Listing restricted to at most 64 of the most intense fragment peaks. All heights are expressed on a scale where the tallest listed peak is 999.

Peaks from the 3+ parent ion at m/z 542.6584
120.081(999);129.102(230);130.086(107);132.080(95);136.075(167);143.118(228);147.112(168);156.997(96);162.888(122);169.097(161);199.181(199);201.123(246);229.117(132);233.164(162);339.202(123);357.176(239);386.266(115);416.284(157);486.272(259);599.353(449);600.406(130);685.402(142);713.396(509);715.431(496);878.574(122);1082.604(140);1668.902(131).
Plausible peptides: {"(cam)-IPAFLNVVDIAGLVK": 0.75}
Observed mass: 1624.953 Da
Annotated peaks:
120.08: immonium F
129.10: y1-H2O
130.09: y1-NH3
143.12: a1
147.11: y1
169.10: internal PA
201.12: internal DI-CO
229.12: internal DI
339.20: b3
357.18: internal DIAG
416.28: y4
486.27: b4
599.35: b5
600.41: y6
685.40: a6
713.40: b6
715.43: y7

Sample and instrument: This sample is of Homo sapiens origin. The sample: strain: UM-UC-3; material: cultured cells; genotype: empty vector control; health: urothelial carcinoma; medium: DMEM GlutaMAX with 10% fetal calf serum. Proteolytic enzyme: trypsin. Instrument: Q Exactive; fragmentation: HCD.